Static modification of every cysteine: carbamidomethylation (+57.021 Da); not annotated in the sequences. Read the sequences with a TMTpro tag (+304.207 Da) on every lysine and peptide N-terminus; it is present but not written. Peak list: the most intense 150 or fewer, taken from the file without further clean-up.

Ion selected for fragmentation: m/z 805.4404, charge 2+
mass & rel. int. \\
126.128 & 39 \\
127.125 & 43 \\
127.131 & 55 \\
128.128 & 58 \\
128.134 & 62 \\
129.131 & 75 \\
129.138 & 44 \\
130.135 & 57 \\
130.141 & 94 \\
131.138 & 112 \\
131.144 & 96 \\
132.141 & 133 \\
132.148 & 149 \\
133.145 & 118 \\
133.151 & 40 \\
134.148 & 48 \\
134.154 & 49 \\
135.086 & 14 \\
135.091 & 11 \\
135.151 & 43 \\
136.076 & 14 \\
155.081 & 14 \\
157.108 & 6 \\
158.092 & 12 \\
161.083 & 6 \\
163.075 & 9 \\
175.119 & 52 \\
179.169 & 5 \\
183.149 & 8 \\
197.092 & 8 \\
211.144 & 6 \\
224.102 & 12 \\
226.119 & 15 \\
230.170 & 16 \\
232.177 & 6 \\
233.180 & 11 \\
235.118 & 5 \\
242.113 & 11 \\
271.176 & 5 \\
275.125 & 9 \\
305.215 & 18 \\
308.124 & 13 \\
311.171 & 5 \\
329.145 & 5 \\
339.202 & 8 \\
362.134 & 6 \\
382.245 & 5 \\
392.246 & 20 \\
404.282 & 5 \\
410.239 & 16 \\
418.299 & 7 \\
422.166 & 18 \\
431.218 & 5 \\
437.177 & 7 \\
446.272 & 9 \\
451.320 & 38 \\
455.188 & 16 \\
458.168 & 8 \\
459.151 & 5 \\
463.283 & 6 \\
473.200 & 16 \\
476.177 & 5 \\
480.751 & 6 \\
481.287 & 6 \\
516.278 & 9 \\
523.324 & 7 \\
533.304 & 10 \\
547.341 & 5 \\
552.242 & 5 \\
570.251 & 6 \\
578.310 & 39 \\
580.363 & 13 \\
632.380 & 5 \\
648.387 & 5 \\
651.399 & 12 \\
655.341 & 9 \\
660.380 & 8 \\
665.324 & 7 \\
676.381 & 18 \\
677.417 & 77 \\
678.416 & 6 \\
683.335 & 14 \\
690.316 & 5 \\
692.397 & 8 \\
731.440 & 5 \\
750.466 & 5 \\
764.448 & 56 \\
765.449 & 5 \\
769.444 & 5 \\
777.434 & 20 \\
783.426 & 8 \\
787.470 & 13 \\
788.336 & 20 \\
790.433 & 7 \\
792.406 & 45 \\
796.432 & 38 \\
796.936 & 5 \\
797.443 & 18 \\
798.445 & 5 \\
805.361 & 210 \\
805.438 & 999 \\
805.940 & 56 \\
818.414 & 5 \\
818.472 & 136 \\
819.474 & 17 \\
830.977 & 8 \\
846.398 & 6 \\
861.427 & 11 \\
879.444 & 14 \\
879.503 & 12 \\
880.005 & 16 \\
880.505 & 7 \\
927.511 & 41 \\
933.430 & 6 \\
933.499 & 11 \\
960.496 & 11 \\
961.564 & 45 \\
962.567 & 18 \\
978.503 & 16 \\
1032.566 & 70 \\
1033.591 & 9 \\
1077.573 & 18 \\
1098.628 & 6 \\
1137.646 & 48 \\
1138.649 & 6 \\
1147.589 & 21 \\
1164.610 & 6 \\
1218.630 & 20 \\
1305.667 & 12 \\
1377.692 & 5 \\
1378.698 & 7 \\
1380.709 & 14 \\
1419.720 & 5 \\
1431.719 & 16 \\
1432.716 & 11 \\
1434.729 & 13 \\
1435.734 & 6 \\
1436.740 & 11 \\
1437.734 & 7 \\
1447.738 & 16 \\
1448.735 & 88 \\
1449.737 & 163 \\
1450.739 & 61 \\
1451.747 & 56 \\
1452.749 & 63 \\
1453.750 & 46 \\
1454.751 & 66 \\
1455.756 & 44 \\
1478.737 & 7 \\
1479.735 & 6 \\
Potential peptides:
* SADVDSVVSGTLR, confident, 99%
Modifications: only the fixed ones | Molecular formula: C61[13C]7H117N17[15N]2O25 | Monoisotopic mass: 1608.8644 Da | Cleavages seen: 10 of 12 | Taxon: Mus musculus | Specificity: one end was not made by the enzyme | Order not shown by the fragments: G10-L12
Matched peaks: 126.128 reporter ion, 127.125 reporter ion, 127.131 reporter ion, 128.128 reporter ion, 128.134 reporter ion, 129.131 reporter ion, 129.138 reporter ion, 130.135 reporter ion, 130.141 reporter ion, 131.138 reporter ion, 131.144 reporter ion, 132.141 reporter ion, 132.148 reporter ion, 133.145 reporter ion, 133.151 reporter ion, 134.148 reporter ion, 134.154 reporter ion, 135.151 reporter ion, 157.108 y(1)-H2O, 158.092 y(1)-NH3, 175.119 y(1), 271.176 y(2)-NH3, 305.215 cleaved tag, 392.246 b(1), 446.272 y(4), 463.283 b(2), 516.278 y(5)-NH3, 533.304 y(5), 578.310 b(3), 731.440 y(7), 792.406 b(5), 796.432 prec-H2O++, 796.936 prec-H2O++ M+1, 805.438 prec++, 805.940 prec++ M+1, 818.472 y(8), 819.474 y(8) M+1, 861.427 b(6)-H2O, 879.444 b(6), 933.499 y(9), 960.496 b(7)-H2O, 978.503 b(7), 1032.566 y(10), 1077.573 b(8), 1147.589 y(11), 1164.610 b(9), 1218.630 y(12)

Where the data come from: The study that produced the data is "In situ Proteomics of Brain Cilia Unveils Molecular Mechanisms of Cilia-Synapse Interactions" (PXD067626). This one is from Mus musculus. The sample: extract: streptavidin-enriched biotinylated proteins; fraction: fraction 4. Protease: trypsin. Fragmentation type: HCD.